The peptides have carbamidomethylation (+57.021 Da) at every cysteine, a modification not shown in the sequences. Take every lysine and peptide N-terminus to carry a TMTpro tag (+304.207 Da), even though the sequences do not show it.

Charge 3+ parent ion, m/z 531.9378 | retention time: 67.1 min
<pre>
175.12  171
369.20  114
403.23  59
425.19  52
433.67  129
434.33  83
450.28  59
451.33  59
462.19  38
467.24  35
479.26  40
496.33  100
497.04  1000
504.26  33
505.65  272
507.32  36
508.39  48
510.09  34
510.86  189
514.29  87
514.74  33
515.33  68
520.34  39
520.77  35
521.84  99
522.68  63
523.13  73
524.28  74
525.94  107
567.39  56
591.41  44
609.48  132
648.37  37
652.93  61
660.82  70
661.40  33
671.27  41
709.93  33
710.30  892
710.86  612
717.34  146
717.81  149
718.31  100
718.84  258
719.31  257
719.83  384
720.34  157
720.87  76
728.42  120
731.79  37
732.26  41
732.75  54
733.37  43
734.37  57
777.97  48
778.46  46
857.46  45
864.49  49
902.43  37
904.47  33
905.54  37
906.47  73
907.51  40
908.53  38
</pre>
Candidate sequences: {"RFEEGFFSDR": "99%"}
Modifications: only the fixed ones | Formula: C66[13C]7H105N17[15N]2O21 | Monoisotopic mass: 1592.7908 Da | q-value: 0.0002 | Protein match: Adenylyl cyclase class-3 (KY5_3165c, A0A291Q9N2) | Species: Streptomyces formicae | Stretches of unproven order: F2-E3
Annotation: y1 at 175.12, b3 2+ at 369.20, b4 2+ at 433.67, y4 at 524.28, precursor-H2O 3+ at 525.94, y9 2+ at 567.39, b2-NH3 at 591.41, b7 2+ at 609.48, b8 2+ at 652.93, y5 at 671.27, b9 2+ at 710.30, b3-H2O at 719.31, y6 at 728.42, y7 at 857.46

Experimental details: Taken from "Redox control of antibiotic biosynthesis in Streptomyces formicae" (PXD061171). The sample material stems from Streptomyces formicae. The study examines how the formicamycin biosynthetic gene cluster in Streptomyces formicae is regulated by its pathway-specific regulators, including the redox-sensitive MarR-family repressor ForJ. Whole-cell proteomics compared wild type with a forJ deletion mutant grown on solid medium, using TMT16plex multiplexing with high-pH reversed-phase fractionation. Recorded for this sample: material: whole-cell biomass; medium: SFM agar; time: 5 days growth. For digestion, trypsin was used. These are CID spectra acquired on Orbitrap Eclipse. MS2 resolution: low (0.5 m/z tolerance).